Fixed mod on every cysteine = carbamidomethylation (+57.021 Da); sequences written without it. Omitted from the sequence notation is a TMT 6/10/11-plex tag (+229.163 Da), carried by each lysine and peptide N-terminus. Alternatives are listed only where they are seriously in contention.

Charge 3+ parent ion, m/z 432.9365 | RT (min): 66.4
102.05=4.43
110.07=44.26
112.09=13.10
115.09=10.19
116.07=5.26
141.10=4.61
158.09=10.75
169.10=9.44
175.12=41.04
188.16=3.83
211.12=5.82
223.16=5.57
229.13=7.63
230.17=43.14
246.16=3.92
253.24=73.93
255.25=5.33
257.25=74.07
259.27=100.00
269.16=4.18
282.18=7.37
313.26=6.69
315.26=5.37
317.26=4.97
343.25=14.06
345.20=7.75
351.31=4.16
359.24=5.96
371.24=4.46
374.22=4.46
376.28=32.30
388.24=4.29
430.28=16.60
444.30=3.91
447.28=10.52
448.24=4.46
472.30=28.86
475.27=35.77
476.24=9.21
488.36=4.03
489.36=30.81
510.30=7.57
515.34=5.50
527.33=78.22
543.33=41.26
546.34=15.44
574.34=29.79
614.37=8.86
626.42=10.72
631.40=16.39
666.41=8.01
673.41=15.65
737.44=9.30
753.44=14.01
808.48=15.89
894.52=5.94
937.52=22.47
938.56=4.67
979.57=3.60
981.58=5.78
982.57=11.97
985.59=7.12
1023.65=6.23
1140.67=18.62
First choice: LEAARPALAR [99%]
Formula: C54[13C]4H102N17[15N]O15; Calculated monoisotopic mass: 1295.7877 Da; Precursor mass error: +0.0 ppm; Bond coverage: 9 of 9; Neutral mass: 1295.788 Da; Order not shown by the fragments: none
Labelled peaks: E immonium = 102.05, R-NH3 immonium = 112.09, y1-NH3 = 158.09, y1 = 175.12, y2-NH3 = 229.13, intact tag = 230.17, y2 = 246.16, int. PAL = 282.18, a1 = 315.26, b1 = 343.25, y3 = 359.24, y4 = 430.28, a2 = 444.30, b2 = 472.30, y5-NH3 = 510.30, a3 = 515.34, y5 = 527.33, b3 = 543.33, b4 = 614.37, y6-NH3 = 666.41, y7-NH3 = 737.44, b5-NH3 = 753.44, y8-NH3 = 808.48, y9-NH3 = 937.52, b7 = 938.56

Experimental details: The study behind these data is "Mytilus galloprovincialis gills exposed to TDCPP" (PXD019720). Sampled organism(s): Mytilus galloprovincialis. Sample details: run type: fraction series; material: gills; mixed conditions: control, solvent control (acetone) and TDCPP 10 µg/L at 7 and 28 days; extract: high pH reversed-phase peptide fraction; fraction: fraction 6. Peptides were generated by digestion with trypsin. The spectra were recorded on LTQ Orbitrap Elite.